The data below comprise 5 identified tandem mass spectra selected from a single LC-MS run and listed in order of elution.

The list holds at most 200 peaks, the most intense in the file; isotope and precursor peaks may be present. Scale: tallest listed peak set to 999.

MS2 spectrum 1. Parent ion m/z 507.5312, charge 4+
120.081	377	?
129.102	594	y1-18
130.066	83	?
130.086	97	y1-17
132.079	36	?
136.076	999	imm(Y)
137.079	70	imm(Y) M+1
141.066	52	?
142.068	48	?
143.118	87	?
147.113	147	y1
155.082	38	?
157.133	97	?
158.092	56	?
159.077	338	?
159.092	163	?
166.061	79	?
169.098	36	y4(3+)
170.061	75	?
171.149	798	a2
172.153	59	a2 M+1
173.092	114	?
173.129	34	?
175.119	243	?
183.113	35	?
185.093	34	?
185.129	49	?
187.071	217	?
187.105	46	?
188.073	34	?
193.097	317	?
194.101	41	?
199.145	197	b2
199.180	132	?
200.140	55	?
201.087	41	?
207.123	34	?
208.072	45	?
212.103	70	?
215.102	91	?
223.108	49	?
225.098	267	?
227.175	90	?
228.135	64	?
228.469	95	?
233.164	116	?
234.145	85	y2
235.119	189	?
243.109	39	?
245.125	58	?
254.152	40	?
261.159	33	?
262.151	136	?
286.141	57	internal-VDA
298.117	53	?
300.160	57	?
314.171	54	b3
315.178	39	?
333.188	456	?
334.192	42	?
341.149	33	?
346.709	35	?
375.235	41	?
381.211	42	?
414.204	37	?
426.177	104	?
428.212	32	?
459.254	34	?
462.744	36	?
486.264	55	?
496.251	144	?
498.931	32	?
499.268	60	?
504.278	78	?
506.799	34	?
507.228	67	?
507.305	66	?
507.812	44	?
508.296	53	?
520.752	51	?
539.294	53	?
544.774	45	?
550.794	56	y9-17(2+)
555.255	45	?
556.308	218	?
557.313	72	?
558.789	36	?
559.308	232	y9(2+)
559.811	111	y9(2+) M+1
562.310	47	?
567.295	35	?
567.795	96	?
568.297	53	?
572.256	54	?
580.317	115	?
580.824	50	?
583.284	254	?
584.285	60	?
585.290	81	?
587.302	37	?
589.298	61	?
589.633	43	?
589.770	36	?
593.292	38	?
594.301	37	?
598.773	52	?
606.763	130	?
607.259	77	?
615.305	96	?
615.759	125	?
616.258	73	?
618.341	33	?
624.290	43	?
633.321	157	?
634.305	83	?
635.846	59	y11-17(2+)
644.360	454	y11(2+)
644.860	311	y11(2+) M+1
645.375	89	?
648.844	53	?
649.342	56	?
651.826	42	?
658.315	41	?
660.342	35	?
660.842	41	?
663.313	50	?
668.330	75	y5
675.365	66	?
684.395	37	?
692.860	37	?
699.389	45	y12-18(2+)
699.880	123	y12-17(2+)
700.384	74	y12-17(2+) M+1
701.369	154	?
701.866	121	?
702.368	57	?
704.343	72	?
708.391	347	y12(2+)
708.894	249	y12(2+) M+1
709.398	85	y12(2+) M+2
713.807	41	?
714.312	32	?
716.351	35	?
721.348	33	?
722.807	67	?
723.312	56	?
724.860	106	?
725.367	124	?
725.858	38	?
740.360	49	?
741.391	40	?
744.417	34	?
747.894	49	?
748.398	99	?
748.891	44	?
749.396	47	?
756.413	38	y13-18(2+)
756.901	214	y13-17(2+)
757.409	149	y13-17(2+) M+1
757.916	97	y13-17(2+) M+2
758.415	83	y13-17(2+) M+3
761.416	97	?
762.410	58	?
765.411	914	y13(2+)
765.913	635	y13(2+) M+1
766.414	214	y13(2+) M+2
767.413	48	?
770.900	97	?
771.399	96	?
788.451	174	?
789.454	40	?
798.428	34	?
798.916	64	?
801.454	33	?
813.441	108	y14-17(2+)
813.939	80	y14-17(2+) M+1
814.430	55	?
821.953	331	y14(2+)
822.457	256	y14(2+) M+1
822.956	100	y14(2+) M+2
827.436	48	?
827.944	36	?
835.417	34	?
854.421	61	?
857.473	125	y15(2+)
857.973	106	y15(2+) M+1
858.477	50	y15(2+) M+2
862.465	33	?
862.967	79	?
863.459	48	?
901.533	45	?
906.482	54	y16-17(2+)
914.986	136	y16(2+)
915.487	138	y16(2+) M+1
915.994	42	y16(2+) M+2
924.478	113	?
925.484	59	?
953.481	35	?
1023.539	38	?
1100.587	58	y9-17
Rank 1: VVDALNQGLPRVPYRDSK
Assignment confidence: almost certain
Modified residues: none; Cleavages seen: 11 of 17; Protein match: Kinesin-like protein KIF22 (KIF22, Q14807); Taxon: Homo sapiens; Order taken from the database: G8-L9, P10-P13, R15-D16

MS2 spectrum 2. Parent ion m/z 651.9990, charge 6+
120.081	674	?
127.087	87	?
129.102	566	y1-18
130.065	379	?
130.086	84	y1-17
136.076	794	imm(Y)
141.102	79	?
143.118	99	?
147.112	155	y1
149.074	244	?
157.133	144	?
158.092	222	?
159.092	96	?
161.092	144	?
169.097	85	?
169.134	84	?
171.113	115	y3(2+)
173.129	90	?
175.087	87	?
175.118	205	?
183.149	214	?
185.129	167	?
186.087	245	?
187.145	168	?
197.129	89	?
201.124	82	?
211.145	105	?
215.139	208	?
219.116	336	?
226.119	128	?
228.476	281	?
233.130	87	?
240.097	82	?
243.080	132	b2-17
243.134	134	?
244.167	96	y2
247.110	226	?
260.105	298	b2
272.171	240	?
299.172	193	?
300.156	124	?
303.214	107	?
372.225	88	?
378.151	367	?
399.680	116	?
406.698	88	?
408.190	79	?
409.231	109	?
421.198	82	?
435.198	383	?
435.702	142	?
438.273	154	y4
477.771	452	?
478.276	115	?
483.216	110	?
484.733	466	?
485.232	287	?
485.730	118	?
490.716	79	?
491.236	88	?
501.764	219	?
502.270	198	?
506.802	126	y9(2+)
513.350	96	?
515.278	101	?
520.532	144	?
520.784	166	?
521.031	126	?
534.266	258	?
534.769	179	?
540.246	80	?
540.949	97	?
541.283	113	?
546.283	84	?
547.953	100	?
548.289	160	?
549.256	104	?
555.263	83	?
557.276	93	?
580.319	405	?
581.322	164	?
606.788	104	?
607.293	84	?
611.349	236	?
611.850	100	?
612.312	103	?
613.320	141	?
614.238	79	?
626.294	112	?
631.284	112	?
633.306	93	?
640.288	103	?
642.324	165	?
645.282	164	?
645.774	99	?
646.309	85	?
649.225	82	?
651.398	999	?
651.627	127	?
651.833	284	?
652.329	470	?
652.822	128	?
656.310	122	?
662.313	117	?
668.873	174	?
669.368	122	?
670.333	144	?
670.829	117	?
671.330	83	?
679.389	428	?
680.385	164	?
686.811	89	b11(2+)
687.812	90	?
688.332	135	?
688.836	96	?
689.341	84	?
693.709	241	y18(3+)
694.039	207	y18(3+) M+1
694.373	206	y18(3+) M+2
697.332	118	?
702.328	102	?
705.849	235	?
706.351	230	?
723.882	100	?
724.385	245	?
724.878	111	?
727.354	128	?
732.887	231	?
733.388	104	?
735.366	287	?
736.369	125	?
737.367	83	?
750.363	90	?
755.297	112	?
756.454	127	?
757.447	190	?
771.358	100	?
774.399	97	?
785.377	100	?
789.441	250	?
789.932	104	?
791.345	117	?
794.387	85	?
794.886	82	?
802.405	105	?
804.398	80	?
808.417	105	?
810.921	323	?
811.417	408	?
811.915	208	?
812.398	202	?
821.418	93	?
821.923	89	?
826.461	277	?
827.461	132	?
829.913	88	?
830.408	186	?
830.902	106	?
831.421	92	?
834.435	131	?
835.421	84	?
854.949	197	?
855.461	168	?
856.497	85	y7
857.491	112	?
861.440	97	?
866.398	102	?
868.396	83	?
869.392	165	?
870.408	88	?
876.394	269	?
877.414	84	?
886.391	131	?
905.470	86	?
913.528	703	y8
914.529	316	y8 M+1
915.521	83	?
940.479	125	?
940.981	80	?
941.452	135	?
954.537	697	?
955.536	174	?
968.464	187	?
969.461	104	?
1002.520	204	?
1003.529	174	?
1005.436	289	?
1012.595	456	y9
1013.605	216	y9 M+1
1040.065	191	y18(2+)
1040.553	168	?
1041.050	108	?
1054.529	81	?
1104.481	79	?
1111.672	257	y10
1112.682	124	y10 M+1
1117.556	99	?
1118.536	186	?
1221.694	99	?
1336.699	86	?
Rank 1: MQQENMKPQEQLTLEPYERDHAVVVGVYRPPPK
Assignment confidence: highly likely
Modified residues: none; Cleavages seen: 11 of 32; Protein match: rRNA 2'-O-methyltransferase fibrillarin (FBL, P22087); Taxon: Homo sapiens; Order taken from the database: M1-Q2, Q3-Q11, L12-E15, P16-V23, V27-R29

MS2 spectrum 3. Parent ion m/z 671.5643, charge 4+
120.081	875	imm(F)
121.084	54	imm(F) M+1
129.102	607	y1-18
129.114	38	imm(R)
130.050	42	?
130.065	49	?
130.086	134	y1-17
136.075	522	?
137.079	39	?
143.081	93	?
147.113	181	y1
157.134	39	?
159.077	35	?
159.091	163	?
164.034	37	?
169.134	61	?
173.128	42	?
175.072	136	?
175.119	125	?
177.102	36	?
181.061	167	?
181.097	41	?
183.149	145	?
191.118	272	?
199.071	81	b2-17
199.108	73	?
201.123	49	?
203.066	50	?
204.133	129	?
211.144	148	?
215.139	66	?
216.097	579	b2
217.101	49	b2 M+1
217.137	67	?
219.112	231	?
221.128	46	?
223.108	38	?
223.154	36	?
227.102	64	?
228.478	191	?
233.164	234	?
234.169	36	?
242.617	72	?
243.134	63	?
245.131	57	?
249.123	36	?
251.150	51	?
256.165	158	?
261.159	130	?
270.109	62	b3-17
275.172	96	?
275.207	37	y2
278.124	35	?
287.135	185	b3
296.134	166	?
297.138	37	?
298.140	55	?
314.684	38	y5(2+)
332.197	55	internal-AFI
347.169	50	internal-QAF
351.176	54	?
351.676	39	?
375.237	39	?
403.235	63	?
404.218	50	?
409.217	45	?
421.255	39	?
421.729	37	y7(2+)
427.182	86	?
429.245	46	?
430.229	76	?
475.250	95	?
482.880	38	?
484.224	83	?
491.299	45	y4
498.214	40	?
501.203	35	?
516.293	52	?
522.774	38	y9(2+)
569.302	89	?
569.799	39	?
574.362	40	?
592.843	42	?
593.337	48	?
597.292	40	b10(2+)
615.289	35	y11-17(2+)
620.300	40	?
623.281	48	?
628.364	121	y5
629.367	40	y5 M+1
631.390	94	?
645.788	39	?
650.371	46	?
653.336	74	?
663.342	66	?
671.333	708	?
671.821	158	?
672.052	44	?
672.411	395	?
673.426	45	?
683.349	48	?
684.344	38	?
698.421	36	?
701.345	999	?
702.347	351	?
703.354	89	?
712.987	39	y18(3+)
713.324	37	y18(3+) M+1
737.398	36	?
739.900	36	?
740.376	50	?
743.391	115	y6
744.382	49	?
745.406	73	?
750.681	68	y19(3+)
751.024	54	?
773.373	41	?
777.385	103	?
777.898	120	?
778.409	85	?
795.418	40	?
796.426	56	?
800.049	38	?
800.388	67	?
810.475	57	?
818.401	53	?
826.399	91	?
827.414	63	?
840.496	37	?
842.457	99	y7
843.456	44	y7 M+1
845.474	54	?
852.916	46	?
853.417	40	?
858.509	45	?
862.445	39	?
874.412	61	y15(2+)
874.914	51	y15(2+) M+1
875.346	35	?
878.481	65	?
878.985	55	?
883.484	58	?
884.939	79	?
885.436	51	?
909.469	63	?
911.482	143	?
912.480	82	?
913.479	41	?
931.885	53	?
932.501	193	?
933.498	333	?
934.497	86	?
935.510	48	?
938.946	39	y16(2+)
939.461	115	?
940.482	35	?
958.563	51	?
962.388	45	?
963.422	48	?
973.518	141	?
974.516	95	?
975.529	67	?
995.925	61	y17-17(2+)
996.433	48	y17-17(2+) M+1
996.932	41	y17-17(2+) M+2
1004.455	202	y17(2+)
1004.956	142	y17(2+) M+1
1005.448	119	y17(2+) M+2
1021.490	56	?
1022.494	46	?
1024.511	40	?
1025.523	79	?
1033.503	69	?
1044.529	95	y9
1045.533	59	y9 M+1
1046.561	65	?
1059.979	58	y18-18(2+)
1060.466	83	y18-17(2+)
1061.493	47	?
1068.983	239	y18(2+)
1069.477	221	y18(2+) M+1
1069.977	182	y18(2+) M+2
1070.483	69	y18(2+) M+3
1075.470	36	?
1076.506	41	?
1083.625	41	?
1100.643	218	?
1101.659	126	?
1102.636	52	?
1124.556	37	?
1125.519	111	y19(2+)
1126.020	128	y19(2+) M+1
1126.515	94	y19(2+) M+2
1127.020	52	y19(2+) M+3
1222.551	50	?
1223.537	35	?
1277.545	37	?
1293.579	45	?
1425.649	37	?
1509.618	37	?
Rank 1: SQAFIEMETREDAMAMVDHCLKK
Assignment confidence: almost certain
Modified residues: none; Cleavages seen: 15 of 22; Protein match: Matrin-3 (MATR3, P43243); Taxon: Homo sapiens; Order taken from the database: S1-Q2, T9-R10, E11-M14, A15-M16, C20-L21
Probable co-eluting peptide: AALFLQTLKNPLPEAEAGK (3+), giving b2 143.081, y2 204.133, b3 256.165, y3 275.172, b4 403.235, y5 475.250, y7 701.345, b8 858.509, y9 911.482, y10 1025.523, b10 1100.643

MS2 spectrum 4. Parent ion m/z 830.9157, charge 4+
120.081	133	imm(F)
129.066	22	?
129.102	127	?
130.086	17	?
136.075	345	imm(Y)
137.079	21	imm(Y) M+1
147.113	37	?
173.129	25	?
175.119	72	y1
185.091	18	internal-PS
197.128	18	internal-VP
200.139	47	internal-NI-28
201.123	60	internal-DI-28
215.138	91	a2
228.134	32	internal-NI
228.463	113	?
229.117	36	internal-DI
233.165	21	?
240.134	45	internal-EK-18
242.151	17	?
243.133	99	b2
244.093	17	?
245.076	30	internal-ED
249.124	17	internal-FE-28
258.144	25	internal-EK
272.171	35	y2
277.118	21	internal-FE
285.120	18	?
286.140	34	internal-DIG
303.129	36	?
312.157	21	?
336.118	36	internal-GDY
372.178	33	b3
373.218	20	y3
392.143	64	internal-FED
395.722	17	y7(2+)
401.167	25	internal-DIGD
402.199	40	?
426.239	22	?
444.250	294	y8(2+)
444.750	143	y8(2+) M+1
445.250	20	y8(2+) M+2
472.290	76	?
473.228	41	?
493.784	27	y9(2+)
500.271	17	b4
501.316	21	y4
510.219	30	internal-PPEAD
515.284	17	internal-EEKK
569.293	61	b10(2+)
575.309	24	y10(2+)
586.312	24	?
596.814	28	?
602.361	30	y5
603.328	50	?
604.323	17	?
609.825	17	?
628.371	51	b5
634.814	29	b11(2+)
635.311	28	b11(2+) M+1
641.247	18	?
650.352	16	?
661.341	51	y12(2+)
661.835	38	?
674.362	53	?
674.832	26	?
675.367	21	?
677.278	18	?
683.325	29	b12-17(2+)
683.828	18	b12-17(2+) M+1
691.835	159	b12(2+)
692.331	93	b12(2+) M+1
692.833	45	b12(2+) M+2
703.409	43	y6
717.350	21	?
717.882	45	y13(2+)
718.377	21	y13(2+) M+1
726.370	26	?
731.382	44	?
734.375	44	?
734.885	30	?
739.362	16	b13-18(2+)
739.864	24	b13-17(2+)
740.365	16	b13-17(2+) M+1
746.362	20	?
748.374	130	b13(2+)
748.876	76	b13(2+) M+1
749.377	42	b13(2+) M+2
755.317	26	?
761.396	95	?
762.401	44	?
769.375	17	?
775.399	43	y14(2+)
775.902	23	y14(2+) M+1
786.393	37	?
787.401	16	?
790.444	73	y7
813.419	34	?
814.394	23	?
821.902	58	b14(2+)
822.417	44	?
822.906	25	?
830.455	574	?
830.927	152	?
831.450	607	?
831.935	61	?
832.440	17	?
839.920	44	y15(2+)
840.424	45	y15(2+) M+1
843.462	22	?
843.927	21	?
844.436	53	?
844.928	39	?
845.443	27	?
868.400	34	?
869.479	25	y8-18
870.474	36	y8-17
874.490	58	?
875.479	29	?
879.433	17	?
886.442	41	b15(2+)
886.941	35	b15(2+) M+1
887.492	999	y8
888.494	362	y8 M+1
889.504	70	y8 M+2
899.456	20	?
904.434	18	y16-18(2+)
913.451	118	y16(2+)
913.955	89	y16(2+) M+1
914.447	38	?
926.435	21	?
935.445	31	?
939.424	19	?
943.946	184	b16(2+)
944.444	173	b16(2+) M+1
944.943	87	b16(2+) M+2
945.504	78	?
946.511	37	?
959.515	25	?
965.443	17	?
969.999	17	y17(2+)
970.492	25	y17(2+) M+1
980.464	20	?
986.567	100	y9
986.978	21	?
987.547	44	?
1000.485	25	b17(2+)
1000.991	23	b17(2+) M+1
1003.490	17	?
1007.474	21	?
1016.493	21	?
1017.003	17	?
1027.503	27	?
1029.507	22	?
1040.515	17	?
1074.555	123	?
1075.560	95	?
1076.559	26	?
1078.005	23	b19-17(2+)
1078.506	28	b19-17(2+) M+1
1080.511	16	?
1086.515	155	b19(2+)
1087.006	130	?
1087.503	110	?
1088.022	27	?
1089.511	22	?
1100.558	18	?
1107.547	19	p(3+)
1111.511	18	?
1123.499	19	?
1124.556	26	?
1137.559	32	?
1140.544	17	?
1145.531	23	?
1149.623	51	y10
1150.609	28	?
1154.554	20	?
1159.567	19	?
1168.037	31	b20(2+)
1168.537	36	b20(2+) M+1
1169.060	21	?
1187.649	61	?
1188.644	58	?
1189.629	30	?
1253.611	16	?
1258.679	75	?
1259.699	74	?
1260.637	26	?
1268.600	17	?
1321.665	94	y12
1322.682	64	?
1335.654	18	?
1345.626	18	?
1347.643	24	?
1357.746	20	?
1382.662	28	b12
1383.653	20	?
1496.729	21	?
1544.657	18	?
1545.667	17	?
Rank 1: LEEKKPPEADMNIFEDIGDYVPSTTKTPR
Assignment confidence: almost certain
Modified residues: none; Cleavages seen: 22 of 28; Protein match: Protein Red (IK, Q13123); Taxon: Homo sapiens; Order taken from the database: L1-E2, P6-D10, G18-D19
Probable co-eluting peptide: SSQVAIEALSAMPTVR (2+), giving b3 303.129, b4 402.199, y4 472.290, y5 603.328, y6 674.362, y7 761.396, b8 786.393, y10 1074.555, y11 1187.649, y12 1258.679, y13 1357.746

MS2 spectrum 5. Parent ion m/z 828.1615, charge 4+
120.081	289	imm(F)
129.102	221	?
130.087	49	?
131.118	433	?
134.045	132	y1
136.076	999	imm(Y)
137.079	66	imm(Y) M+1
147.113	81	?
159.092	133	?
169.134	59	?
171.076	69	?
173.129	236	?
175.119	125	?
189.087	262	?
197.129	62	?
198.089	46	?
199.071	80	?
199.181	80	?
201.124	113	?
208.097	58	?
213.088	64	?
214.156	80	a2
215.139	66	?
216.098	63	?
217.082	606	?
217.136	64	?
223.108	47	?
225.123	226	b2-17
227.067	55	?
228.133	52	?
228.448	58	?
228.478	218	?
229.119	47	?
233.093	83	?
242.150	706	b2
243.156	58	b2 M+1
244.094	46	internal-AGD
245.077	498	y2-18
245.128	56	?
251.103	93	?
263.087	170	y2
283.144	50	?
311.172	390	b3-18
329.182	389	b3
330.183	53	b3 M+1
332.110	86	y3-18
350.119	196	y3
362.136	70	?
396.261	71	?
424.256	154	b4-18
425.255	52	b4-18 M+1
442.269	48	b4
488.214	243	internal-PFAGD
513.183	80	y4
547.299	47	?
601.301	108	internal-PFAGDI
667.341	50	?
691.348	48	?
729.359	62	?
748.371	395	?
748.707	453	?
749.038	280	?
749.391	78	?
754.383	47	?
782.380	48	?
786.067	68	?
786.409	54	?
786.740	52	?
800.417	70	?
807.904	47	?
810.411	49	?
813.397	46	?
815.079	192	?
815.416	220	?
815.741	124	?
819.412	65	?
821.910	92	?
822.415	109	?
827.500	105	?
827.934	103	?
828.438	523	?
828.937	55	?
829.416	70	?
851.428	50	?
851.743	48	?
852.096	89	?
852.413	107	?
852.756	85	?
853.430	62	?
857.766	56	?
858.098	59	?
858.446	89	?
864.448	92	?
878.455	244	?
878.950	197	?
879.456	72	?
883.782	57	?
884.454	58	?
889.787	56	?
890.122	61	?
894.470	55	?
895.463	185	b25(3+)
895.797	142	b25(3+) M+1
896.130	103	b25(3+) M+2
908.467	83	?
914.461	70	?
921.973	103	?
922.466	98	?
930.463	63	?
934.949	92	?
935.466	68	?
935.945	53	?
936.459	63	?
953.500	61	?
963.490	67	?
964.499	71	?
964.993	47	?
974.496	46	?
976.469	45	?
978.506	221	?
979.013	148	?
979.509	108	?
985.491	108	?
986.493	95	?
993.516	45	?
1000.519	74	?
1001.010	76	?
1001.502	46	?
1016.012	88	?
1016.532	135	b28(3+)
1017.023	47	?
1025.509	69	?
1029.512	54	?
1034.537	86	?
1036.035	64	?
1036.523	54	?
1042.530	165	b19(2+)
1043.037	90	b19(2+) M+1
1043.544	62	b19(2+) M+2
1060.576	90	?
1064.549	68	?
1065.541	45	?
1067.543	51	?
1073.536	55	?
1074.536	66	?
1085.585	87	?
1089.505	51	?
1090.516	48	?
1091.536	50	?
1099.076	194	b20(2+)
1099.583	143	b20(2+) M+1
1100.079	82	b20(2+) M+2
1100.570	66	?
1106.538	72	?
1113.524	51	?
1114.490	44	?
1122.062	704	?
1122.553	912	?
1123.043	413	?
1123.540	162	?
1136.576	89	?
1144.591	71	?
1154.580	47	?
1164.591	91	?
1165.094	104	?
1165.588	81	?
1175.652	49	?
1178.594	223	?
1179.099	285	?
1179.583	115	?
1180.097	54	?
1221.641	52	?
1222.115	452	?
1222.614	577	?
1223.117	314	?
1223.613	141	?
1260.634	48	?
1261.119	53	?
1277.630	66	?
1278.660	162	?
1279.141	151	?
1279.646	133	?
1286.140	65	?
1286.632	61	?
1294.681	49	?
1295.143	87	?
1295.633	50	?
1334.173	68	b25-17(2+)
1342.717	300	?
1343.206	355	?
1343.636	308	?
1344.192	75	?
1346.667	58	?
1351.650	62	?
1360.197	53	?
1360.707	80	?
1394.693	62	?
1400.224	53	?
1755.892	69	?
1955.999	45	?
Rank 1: IQSLPDLSRLPNVTGSHMHLPFAGDIYSED
Assignment confidence: highly likely
Modified residues: none; Cleavages seen: 10 of 29; Protein match: Regulation of nuclear pre-mRNA domain-containing protein 1A (RPRD1A, Q96P16); Taxon: Homo sapiens; Order taken from the database: I1-Q2, P5-H19, P21-D25

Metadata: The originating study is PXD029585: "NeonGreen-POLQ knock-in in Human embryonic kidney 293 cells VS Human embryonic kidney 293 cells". In terms of species, the sample is from Homo sapiens. Sample conditions: strain: HEK-293T; material: nuclear extract; extract: mNeonGreen-Trap immunoprecipitation. Protease used: trypsin. How were the spectra acquired? On Orbitrap Exploris 480, using HCD.